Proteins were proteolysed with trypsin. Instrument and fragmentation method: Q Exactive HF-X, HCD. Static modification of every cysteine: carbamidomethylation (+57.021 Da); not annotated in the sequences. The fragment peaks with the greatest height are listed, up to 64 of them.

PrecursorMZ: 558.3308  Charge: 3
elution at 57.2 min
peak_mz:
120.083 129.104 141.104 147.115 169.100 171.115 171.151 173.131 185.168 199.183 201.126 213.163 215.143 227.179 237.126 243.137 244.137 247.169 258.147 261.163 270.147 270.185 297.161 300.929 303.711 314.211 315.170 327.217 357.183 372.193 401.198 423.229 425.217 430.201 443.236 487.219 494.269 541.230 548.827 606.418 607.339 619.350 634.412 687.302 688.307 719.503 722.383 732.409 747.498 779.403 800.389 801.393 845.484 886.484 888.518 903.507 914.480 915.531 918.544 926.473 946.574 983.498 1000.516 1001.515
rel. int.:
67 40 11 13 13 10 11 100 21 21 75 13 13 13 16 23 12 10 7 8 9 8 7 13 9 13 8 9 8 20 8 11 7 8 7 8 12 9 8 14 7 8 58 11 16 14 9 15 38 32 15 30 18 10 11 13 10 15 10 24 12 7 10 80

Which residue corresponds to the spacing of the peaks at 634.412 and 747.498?
The spacing of 113.086 matches leucine or isoleucine (L/I), whose residue mass is 113.084.

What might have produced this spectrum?
1. AVRPPLIFGDIAFEK	0.90

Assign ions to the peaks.
- imm. F, 120.08
- y1-H2O, 129.10
- y1, 147.12
- b2, 171.12
- y2-H2O, 258.15
- b3, 327.22
- internal GDIA, 357.18
- y3, 423.23
- y4, 494.27
- a6, 606.42
- b6, 634.41
- a7, 719.50
- y6, 722.38
- b7, 747.50
- y7, 779.40
- y8, 926.47

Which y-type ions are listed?
y1, y3, y4, y6, y7 and y8.

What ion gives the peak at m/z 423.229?
The ion y3 accounts for m/z 423.229: the last 3 residues (FEK), charge 1+.

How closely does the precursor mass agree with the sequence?
Error +21.3 ppm vs. calculated m/z 558.3189.

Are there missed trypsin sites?
No missed sites.